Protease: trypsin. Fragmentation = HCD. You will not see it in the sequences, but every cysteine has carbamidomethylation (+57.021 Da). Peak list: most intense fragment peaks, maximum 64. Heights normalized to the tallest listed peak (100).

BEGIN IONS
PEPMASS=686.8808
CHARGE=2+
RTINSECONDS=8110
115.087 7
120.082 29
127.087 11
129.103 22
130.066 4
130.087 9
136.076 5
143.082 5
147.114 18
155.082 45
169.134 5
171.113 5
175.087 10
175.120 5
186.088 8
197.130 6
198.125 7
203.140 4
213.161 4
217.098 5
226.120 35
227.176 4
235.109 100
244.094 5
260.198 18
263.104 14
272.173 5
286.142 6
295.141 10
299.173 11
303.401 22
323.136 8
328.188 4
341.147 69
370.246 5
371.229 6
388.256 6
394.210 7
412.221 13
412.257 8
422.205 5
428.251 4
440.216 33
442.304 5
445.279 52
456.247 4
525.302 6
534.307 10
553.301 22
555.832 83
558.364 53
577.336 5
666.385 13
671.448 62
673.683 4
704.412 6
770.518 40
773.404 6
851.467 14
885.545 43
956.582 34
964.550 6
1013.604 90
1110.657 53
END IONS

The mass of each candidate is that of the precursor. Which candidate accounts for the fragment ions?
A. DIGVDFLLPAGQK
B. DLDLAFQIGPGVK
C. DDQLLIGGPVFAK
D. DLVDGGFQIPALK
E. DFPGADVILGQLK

It is E, DFPGADVILGQLK.

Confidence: confident, 99%
Peak identities: 235.109 is a2; 1013.604 is y10; 555.832 is y11^2+; 341.147 is int PGAD; 671.448 is y6; 558.364 is y5; 1110.657 is y11; 445.279 is y4; 155.082 is int PG; 885.545 is y8; 770.518 is y7; 226.120 is int PGA; 956.582 is y9; 440.216 is int PGADV; 120.082 is imm. F; 553.301 is int PGADVI; 129.103 is y1-H2O; 260.198 is y2; 147.114 is y1; 263.104 is b2; 299.173 is int LGQ; 127.087 is int PG-CO; 130.087 is y1-NH3; 412.257 is int ILGQ; 186.088 is int GQ; 388.256 is y3; 286.142 is int ADV; 371.229 is y3-NH3; 244.094 is int GAD; 171.113 is int LG; 370.246 is y3-H2O; 213.161 is int VI; 328.188 is int DVI; 428.251 is y4-NH3; 227.176 is int IL